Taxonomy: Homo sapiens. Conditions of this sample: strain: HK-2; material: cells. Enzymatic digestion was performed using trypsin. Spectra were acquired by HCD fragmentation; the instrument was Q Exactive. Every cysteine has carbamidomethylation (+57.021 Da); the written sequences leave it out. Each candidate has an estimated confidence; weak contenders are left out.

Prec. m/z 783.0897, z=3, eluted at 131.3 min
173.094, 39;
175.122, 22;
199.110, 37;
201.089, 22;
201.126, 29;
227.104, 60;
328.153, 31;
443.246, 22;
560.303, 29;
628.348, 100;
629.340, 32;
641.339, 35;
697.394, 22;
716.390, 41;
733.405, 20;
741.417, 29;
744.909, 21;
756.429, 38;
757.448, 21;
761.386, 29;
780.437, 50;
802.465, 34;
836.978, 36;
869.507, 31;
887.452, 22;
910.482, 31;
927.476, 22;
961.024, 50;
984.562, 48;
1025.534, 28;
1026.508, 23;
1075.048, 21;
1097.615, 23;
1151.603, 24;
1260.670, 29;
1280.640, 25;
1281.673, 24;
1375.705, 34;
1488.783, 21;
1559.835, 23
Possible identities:
1) AEPETFLALDYLDIKPINER: 99%
Calculated mass: 2346.2107 Da; Matched intensity: 53%; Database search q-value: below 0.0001
Ions assigned:
173.094: a2
175.122: y1
201.089: b2
227.104: int(EP)
628.348: y5
744.909: y12++
756.429: y6
780.437: y13++
836.978: y14++
869.507: y7
961.024: y16++
984.562: y8
1025.534: y17++
1097.615: y9
1260.670: y10
1375.705: y11
1488.783: y12
1559.835: y13